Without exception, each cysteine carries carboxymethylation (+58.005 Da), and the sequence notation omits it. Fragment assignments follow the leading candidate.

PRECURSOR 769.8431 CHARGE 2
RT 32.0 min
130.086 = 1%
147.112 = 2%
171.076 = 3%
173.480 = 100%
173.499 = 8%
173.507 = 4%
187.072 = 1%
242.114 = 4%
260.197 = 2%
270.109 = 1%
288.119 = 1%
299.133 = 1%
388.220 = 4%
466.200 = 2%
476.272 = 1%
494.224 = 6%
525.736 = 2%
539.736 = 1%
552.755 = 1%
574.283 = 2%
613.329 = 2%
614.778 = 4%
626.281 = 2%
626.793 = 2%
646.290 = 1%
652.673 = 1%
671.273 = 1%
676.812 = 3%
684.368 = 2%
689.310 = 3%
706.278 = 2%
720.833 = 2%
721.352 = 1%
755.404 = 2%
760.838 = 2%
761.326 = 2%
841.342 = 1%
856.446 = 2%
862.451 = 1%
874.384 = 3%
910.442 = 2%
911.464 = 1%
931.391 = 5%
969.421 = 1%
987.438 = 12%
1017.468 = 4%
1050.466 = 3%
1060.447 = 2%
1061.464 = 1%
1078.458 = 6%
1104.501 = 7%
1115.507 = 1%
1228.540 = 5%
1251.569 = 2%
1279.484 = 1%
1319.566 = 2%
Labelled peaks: {"y1-NH3+": 130.09, "y1+": 147.11, "b2+": 187.07, "y2+": 260.20, "b3-H2O+": 270.11, "b3+": 288.12, "y4+": 476.27, "y10++": 552.76, "y5+": 613.33, "y11++": 626.28, "y12++": 676.81, "y6+": 684.37, "y7+": 755.40, "parent-H2O++": 760.84, "parent-NH3++": 761.33, "y8+": 856.45, "y9+": 1017.47, "y10+": 1104.50, "y11+": 1251.57, "b12+": 1279.48}
Sequence: GETFSCTAAHSELK, very strong, 99%
Modifications: only the fixed ones
Elemental formula: C64H99N17O25S
Calculated mass: 1537.6719 Da
Explained intensity: 17%
Bonds covered: 11 of 13

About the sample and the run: The sample under study is from Sus scrofa. Conditions of this sample: material: vocal fold; treatment: native (not decellularized). Protein digestion was performed with trypsin. Acquired on Orbitrap Fusion.